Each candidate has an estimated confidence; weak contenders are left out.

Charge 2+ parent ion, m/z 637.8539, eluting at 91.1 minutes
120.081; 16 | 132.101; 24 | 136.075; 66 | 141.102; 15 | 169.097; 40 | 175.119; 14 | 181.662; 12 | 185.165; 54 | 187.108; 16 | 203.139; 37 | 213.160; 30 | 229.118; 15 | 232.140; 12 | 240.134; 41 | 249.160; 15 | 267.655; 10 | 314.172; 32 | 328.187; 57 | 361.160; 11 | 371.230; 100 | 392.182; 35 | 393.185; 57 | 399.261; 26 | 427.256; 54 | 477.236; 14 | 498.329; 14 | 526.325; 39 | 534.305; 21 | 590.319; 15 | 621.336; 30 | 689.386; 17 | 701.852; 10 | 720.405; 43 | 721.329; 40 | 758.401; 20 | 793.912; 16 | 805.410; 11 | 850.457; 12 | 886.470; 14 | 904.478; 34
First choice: LVDVVYSQPAAL (99%)
Formula: C59H95N13O18
Calculated monoisotopic mass: 1273.6918 Da
Bonds covered: 8 of 11
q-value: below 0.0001
Species: Mycobacterium tuberculosis
Observed mass: 1273.693 Da
Matched peaks:
120.081; 16 = n/a | 132.101; 24 = y1 | 136.075; 66 = imm. Y | 141.102; 15 = PA-CO internal | 169.097; 40 = PA internal | 175.119; 14 = n/a | 181.662; 12 = n/a | 185.165; 54 = a2 | 187.108; 16 = n/a | 203.139; 37 = y2 | 213.160; 30 = b2 | 229.118; 15 = n/a | 232.140; 12 = n/a | 240.134; 41 = PAA internal | 249.160; 15 = n/a | 267.655; 10 = n/a | 314.172; 32 = VDV internal | 328.187; 57 = b3 | 361.160; 11 = n/a | 371.230; 100 = y4 | 392.182; 35 = n/a | 393.185; 57 = n/a | 399.261; 26 = a4 | 427.256; 54 = b4 | 477.236; 14 = DVVY internal | 498.329; 14 = a5 | 526.325; 39 = b5 | 534.305; 21 = n/a | 590.319; 15 = n/a | 621.336; 30 = n/a | 689.386; 17 = b6 | 701.852; 10 = n/a | 720.405; 43 = n/a | 721.329; 40 = n/a | 758.401; 20 = n/a | 793.912; 16 = n/a | 805.410; 11 = n/a | 850.457; 12 = n/a | 886.470; 14 = b8-H2O | 904.478; 34 = b8

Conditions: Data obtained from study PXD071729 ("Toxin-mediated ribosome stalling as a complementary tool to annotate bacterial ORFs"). Taxon: Mycobacterium tuberculosis H37Rv. Enzyme used for proteolysis: trypsin. The instrument was Orbitrap Eclipse.